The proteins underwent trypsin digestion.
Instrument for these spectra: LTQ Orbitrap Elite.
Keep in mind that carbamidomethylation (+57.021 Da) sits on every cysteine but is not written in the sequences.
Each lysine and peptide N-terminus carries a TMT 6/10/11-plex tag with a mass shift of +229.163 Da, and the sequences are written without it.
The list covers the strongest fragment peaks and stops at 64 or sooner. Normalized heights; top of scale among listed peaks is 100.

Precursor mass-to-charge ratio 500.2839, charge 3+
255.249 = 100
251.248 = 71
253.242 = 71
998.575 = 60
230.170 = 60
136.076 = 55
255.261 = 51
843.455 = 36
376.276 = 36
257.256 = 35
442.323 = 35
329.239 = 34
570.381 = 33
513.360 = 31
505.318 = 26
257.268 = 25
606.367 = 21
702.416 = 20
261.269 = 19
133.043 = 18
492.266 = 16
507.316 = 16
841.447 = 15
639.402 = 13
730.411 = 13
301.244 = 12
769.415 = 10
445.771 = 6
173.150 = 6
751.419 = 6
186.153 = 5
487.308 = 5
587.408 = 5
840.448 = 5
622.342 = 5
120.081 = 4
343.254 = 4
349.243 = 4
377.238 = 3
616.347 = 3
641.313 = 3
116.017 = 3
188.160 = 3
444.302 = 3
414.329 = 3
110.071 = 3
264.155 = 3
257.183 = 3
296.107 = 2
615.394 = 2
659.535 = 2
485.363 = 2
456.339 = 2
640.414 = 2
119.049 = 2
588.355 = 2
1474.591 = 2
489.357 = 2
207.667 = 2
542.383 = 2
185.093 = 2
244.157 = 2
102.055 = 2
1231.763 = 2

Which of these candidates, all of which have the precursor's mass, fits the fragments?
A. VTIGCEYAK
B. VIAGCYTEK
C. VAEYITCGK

B

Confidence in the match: near certain, 99%
Peak identities:
| m/z | ion |
|---|---|
| 376.28 | y_1+ |
| 505.32 | y_2+ |
| 606.37 | y_3+ |
| 329.24 | b_1+ |
| 442.32 | b_2+ |
| 513.36 | b_3+ |
| 570.38 | b_4+ |
| 730.41 | b_5+ |
| 487.31 | y_2-H2O+ |
| 244.16 | y_2-H2O++ |
| 588.36 | y_3-H2O+ |
| 751.42 | y_4-H2O+ |
| 301.24 | a_1+ |
| 414.33 | a_2+ |
| 485.36 | a_3+ |
| 542.38 | a_4+ |
| 702.42 | a_5+ |
| 102.06 | Imm-E |
| 133.04 | Imm-C(cam) |
| 136.08 | Imm-Y |
| 230.17 | tag ion |